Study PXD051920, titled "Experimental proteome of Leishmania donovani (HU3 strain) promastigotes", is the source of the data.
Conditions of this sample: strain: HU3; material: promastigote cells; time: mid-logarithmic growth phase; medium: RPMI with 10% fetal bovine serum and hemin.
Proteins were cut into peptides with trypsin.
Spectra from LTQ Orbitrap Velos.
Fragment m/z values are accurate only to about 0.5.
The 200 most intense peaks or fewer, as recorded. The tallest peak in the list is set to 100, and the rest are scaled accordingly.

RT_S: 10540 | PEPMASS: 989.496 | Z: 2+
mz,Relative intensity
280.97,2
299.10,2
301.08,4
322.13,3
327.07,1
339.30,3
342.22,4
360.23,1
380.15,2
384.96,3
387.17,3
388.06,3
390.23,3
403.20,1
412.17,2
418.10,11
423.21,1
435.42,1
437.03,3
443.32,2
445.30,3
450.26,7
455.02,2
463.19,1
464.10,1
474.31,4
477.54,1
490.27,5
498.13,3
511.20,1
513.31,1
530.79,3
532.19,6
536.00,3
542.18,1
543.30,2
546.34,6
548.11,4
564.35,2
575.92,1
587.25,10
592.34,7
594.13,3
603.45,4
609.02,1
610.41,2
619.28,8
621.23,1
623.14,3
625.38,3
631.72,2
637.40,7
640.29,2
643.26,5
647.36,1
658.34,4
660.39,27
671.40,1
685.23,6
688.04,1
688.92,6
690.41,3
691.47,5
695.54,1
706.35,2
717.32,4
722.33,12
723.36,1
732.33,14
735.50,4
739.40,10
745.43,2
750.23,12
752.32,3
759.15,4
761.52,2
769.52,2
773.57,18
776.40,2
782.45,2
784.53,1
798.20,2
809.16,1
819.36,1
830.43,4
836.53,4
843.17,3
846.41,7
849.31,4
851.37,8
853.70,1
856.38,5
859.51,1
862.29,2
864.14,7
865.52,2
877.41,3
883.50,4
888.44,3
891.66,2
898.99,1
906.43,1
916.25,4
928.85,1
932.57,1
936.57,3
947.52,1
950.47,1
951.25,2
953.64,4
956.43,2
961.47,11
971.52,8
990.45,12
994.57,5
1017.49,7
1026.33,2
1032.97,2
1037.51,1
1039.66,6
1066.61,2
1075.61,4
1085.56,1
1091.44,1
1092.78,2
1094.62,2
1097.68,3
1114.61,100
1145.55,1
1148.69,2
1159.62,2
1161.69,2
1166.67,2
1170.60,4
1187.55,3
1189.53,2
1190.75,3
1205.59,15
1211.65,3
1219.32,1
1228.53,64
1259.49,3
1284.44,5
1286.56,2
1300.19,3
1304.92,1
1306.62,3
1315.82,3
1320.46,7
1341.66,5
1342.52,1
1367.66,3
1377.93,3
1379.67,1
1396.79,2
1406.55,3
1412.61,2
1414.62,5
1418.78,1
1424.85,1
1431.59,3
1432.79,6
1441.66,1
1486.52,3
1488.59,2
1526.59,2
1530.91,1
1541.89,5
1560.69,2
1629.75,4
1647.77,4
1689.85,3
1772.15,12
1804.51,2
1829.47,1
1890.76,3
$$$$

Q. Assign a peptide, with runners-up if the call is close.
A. YWSEAINPMLLLENER [99%]

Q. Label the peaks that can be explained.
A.
418.10,y3
660.39,y5
773.57,y6
1017.49,y8
1114.61,y9
1228.53,y10
1341.66,y11
1541.89,y13
637.40,b5
750.23,b6
961.47,b8
1205.59,b10
1560.69,b13
1097.68,y9-NH3
1211.65,y10-NH3
548.11,b4-H2O
619.28,b5-H2O
732.33,b6-H2O
846.41,b7-H2O
1075.61,b9-NH3
1187.55,b10-H2O
1414.62,b12-NH3
322.13,a2
722.33,a6
836.53,a7
1342.52,y11 iso1

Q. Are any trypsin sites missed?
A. No, none.